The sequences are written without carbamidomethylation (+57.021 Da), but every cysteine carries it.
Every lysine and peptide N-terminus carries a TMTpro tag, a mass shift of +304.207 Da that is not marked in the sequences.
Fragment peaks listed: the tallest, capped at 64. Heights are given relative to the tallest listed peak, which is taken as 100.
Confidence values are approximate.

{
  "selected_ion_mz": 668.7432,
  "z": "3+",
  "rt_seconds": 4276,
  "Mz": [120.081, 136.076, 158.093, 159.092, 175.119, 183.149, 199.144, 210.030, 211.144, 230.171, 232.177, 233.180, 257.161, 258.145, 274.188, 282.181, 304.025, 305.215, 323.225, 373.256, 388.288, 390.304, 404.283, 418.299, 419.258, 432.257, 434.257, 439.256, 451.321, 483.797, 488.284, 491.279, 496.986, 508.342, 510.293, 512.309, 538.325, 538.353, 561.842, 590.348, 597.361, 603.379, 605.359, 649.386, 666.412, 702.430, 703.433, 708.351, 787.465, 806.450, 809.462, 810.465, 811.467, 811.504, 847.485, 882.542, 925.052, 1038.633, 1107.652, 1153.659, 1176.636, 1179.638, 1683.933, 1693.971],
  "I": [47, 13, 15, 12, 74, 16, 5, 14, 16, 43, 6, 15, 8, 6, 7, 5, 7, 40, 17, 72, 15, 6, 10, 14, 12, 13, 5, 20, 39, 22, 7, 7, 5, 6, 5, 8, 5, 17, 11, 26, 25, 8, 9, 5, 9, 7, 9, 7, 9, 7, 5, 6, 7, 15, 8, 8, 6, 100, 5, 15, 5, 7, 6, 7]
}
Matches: {"NKN(deam)GVAPIIDVVR": "99%"}
Modifications: deamidation on N3
Chemical formula: C77[13C]14H156N20[15N]4O25
Mass error: +2.6 ppm
Bonds covered: 11 of 12
Precursor neutral mass: 2003.208 Da
Peaks accounted for: 1038.63 -> y10, 175.12 -> y1, 373.26 -> y3, 305.22 -> intact tag, 597.36 -> b6++, 483.80 -> b3++, 439.26 -> int(PIID), 211.14 -> int(PI), 183.15 -> int(PI-CO), 158.09 -> y1-NH3, 1153.66 -> y11, 811.50 -> y7, 419.26 -> b1, 561.84 -> b5++, 605.36 -> int(KN(deam)G), 257.16 -> y2-NH3, 512.31 -> b4++, 882.54 -> y8, 274.19 -> y2, 702.43 -> b8++, 488.28 -> y4, 282.18 -> int(API), 199.14 -> int(VV), 538.33 -> int(PIIDV)

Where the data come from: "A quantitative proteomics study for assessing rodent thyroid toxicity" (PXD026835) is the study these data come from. Organism: Rattus norvegicus. Cleavage enzyme: trypsin. Fragmentation: HCD; instrument: Q Exactive HF.